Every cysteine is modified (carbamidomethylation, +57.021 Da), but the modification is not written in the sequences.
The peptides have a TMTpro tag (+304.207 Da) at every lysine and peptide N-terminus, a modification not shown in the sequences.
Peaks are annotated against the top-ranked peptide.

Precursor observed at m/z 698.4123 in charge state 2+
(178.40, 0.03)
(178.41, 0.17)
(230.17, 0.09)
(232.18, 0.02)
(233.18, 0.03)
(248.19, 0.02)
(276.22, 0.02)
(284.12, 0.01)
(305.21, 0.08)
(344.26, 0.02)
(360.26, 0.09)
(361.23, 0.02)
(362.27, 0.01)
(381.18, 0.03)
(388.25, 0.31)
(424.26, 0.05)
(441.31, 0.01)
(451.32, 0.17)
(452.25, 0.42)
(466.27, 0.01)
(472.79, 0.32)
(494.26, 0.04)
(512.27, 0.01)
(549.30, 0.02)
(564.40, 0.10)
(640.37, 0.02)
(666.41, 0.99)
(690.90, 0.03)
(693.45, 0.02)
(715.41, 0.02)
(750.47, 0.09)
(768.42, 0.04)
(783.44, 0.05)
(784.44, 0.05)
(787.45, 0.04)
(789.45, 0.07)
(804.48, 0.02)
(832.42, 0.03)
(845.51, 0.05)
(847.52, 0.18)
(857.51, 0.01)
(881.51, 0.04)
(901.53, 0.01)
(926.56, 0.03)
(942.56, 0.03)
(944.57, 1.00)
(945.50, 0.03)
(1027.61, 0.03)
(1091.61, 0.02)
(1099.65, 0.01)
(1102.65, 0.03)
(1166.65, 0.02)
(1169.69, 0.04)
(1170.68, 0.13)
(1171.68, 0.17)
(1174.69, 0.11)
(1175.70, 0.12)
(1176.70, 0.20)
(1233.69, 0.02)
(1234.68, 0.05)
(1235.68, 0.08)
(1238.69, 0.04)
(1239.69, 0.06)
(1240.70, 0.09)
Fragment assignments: 944.57 is y6; 666.41 is p-CH4SO^2; 452.25 is b1; 472.79 is y6^2; 847.52 is y5; 451.32 is y1; 564.40 is y2; 750.47 is y4; 305.21 is tag ion; 424.26 is y5^2; 494.26 is int. PPGEI; 768.42 is b5-CH4SO; 881.51 is b6-CH4SO; 381.18 is int. PPGE; 926.56 is y6-H2O; 945.50 is b6; 832.42 is b5; 693.45 is y3; 549.30 is b2; 284.12 is int. PGE
Possible sequences:
1) M[Oxidation]PPGEIK (firm, 99%)
Mods: oxidation on M1; Precursor mass error: +0.8 ppm; Explained intensity: 60%; Cleavages seen: 6 of 6; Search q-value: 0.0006; Protein's organism: Homo sapiens; Neutral mass: 1394.810 Da; Order not fixed by the main ion series: none

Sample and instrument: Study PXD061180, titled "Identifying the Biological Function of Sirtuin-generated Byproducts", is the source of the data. This one is from Homo sapiens. Sample conditions: strain: HCT116; material: cell lysate; extract: soluble fraction after 48-58 °C heat gradient; multiplexed treatments: water control, O-acetyl-ADP-ribose, ADP-ribose, nicotinamide, NAD, AMP (1 mM each). The peptides come from proteins digested with trypsin. Acquisition: HCD on Orbitrap Fusion Lumos.